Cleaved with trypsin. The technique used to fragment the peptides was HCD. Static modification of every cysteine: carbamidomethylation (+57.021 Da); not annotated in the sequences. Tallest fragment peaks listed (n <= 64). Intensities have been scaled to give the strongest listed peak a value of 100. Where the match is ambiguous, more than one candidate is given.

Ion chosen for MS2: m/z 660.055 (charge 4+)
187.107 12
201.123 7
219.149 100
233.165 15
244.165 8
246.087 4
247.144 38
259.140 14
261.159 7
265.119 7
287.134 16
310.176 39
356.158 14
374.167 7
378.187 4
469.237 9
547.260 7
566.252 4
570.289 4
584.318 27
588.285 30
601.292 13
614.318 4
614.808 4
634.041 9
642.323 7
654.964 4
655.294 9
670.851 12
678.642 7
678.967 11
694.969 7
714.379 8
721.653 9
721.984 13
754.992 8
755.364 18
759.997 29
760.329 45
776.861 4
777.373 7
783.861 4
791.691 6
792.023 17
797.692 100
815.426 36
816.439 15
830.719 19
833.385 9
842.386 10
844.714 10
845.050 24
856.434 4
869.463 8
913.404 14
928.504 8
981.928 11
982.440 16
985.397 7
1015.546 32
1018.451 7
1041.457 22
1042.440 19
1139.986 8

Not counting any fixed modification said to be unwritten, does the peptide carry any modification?
Modifications to report: none.

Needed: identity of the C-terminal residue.
Lysine, written K.

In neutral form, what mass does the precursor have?
2636.191 Da, found by subtracting 1.00728 from the m/z and multiplying the difference by 4.

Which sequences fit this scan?
FVIDEAHCVSQWGHDFRQDYK (confident, 99%)

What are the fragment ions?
{"y2+": 310.176, "y6+": 856.434, "y12++": 783.861, "y13++": 833.385, "y14++": 913.404, "y15++": 981.928, "y15+++": 654.964, "y16+++": 678.642, "y17+++": 721.653, "y18+++": 759.997, "y19+++": 797.692, "y20+++": 830.719, "b2+": 247.144, "a2+": 219.149, "internal DFRQ": 547.260, "y15+++ iso1": 655.294, "y17+++ iso1": 721.984, "y18+++ iso1": 760.329}

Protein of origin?
RecQ-like DNA helicase BLM (BLM, P54132), residues 792 to 812.